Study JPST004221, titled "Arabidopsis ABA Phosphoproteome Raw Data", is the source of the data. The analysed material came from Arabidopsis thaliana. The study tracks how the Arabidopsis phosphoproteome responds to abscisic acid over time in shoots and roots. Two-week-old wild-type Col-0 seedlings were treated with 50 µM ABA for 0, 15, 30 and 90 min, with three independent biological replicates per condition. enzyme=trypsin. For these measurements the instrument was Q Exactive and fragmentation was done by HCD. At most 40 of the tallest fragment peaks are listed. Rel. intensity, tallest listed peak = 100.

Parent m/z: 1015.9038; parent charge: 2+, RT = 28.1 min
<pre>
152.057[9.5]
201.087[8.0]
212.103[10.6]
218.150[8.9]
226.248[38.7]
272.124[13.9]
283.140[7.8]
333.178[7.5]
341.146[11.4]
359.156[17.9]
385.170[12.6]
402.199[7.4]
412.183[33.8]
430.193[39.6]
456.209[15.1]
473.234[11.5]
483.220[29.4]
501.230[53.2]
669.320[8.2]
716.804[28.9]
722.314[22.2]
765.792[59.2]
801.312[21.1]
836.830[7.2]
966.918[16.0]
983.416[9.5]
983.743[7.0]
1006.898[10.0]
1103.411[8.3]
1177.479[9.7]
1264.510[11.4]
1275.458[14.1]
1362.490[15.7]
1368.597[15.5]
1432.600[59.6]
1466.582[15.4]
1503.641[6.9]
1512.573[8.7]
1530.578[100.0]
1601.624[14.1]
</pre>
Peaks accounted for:
ion	m/z
y14	1530.578
y14-H3PO4	1432.600
y14(2+)	765.792
b6	501.230
b5	430.193
b5-H2O	412.183
b6-H2O	483.220
y14-H3PO4(2+)	716.804
y6	722.314
y15(2+)	801.312
b4	359.156
precursor-H3PO4(2+)	966.918
y12	1362.490
y14-CH4SO	1466.582
y11	1275.458
y15	1601.624
internal AEA	272.124
a6	473.234
b4-H2O	341.146
y12-H3PO4	1264.510
b3-H2O	212.103
precursor-H2O(2+)	1006.898
y11-H3PO4	1177.479
y2	218.150
y14-H2O	1512.573
y9	1103.411
b8	669.320
internal AE	201.087
y3	333.178
a5	402.199
y16(2+)	836.830
y15-H3PO4	1503.641
Putative peptide: ASAEAAPASGDS[Phospho]DVNM[Oxidation]QDAK
Match confidence: 0.90
Theoretical neutral mass: 2029.7936 Da | Precursor error: -0.3 ppm | Share of listed intensity explained: 86% | Stretches of unproven order: A1-E4, P7-A8, G10-D11, S12-V14, N15-Q17, A19-K20